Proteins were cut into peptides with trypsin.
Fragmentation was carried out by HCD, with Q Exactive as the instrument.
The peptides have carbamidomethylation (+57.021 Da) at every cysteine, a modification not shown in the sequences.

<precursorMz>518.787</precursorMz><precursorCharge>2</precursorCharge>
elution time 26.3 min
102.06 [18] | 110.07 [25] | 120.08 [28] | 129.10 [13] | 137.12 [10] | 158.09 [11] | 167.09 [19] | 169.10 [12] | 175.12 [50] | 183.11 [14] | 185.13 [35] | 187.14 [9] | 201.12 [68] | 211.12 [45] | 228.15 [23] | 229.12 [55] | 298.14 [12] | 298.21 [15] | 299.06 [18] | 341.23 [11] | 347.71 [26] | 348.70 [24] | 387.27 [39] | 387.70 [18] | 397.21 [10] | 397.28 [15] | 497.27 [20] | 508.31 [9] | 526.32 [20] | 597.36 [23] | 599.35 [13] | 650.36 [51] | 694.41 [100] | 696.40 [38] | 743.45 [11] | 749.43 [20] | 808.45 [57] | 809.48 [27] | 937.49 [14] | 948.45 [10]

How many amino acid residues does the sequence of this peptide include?
The peptide has 9 residues.

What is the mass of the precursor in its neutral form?
1035.559 Da; that is (m/z − 1.00728) times 2.

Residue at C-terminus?
Arginine, symbol R.

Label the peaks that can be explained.
| m/z | ion |
|---|---|
| 185.13 | y1 |
| 298.21 | y2 |
| 397.28 | y3 |
| 526.32 | y4 |
| 597.36 | y5 |
| 694.41 | y6 |
| 347.71 | y6++ |
| 808.45 | y7 |
| 937.49 | y8 |
| 229.12 | b2 |
| 508.31 | y4-H2O |
| 201.12 | a2 |
| 169.10 | int PA |
| 298.14 | int PAE |
| 397.21 | int PAEV |
| 102.06 | Imm-E |

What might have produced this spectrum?
VENPAEVIR[Label:13C(6)15N(4)]
Probability correct: 99%
Alternative assignments: none close